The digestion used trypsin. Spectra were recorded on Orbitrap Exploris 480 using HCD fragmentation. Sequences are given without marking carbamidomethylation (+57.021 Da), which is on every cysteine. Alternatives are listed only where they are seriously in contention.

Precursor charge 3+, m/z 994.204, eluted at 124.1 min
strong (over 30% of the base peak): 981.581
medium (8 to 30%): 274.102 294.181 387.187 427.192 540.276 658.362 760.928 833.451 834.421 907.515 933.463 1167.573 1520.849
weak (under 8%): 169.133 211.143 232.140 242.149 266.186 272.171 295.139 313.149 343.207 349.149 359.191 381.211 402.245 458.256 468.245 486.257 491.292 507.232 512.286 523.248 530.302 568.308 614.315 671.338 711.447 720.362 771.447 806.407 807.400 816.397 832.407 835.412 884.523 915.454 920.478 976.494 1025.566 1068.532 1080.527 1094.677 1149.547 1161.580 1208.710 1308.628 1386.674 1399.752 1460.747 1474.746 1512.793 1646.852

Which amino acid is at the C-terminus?
Arginine (R)

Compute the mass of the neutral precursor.
The calculation (m/z − 1.00728) × 3 returns 2979.590 Da.

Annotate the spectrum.
y2 at 232.140; y4 at 402.245; y5 at 530.302; y6 at 658.362; y7 at 771.447; y8 at 884.523; y9 at 981.581; y9++ at 491.292; y10 at 1094.677; y11 at 1208.710; y14 at 1520.849; y14++ at 760.928; y17++ at 907.515; b3 at 274.102; b4 at 387.187; b5 at 486.257; b6 at 614.315; b7 at 671.338; b9 at 933.463; b10 at 1080.527; b11 at 1167.573; b14 at 1460.747; b5-H2O at 468.245; b8-H2O at 816.397; b9-H2O at 915.454; b11-H2O at 1149.547; a4 at 359.191; internal IP at 211.143; internal LQ at 242.149; internal PPV at 294.181; internal PSQ-H2O at 295.139; internal PSQ at 313.149; internal QGY at 349.149; internal SPPV at 381.211; internal PSQN at 427.192; internal PSQNI at 540.276

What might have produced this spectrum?
1) SADLVQGYVFSPPVPSQNIPLLQQGIGR	firm, 99%

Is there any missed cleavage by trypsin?
None present.

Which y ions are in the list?
y2, y4, y5, y6, y7, y8, y9, y10, y11, y14 and y17.

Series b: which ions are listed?
b3, b4, b5, b6, b7, b9, b10, b11 and b14.